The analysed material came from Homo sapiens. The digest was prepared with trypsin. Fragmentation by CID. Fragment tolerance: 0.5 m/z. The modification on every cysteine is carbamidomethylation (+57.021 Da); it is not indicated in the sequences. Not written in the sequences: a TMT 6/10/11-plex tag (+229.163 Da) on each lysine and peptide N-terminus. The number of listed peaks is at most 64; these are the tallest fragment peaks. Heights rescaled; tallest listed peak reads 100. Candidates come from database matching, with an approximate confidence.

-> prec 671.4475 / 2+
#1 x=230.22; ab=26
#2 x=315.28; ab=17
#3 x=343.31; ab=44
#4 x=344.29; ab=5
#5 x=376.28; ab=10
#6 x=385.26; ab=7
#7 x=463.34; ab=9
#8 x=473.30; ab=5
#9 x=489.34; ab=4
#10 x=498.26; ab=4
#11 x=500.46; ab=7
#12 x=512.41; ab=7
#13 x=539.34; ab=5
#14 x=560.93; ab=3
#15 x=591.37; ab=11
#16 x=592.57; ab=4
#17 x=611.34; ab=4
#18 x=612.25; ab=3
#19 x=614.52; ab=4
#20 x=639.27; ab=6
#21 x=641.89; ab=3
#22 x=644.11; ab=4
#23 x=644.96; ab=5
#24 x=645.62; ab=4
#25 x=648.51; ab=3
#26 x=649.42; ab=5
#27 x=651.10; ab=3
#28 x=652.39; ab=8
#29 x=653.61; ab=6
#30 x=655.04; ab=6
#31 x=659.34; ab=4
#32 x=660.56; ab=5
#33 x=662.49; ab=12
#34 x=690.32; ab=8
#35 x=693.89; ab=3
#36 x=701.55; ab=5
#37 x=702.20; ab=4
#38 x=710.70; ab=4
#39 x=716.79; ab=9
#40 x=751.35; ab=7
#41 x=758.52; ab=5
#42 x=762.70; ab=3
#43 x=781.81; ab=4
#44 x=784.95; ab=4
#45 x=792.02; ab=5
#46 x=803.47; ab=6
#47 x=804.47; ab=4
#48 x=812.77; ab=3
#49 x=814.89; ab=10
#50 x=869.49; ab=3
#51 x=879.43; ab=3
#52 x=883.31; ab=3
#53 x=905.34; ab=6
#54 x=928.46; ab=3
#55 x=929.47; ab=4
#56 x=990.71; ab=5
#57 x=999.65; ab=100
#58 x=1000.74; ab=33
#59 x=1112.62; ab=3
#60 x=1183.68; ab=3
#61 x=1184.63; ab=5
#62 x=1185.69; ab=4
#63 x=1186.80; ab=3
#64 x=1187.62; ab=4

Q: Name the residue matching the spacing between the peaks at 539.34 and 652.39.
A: Difference 113.05, in line with leucine or isoleucine (L/I) (residue mass 113.08).

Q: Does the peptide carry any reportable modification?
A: No, there is none to report.

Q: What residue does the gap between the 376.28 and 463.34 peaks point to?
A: Gap of 87.06 observed, consistent with residue mass 87.03 for serine (S).

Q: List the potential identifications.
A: IPVLVQSK (confidence 99%)

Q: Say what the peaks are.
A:
376.28 → y1
463.34 → y2
591.37 → y3
690.32 → y4
803.47 → y5
999.65 → y7
343.31 → b1
539.34 → b3
652.39 → b4
315.28 → a1
662.49 → p-H2O++
804.47 → y5 isotope
1000.74 → y7 isotope

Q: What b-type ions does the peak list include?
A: b1, b3 and b4.